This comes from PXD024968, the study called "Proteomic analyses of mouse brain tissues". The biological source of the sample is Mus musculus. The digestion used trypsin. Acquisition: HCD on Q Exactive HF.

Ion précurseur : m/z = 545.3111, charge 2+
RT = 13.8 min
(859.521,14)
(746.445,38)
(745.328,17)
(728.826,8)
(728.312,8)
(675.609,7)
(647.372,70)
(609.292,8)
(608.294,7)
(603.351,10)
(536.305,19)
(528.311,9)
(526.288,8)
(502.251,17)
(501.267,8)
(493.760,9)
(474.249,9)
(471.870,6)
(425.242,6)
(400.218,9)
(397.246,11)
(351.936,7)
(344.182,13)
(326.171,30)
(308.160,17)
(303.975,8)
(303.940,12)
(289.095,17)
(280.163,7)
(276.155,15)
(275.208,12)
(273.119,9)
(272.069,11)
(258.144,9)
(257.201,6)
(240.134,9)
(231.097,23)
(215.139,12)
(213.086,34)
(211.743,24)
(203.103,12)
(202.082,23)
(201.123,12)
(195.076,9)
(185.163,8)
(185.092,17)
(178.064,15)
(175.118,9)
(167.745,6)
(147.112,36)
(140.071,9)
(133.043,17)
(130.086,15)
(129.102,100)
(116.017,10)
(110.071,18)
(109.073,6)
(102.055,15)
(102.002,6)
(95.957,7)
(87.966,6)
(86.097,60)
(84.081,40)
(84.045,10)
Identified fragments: 147.112 = y1, 275.208 = y2, 647.372 = y6, 746.445 = y7, 859.521 = y8, 231.097 = b2, 344.182 = b3, 129.102 = y1-H2O, 130.086 = y1-NH3, 528.311 = y5-H2O, 213.086 = b2-H2O, 326.171 = b3-H2O, 425.242 = b4-H2O, 526.288 = b5-H2O, 102.055 = a1, 203.103 = a2, 536.305 = prec-H2O²⁺, 400.218 = int. PSSK, 84.045 = Imm-E-H2O, 84.081 = Imm-K-NH3, 86.097 = Imm-L/I
Hits:
1. ETLVTPSSKK (prob. 0.99)
Modifications: none
Elemental formula: C47H84N12O17
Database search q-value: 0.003
Protein's organism: Mus musculus
Measured neutral mass: 1088.608 Da
Stretches of unproven order: E1-T2, T5-S8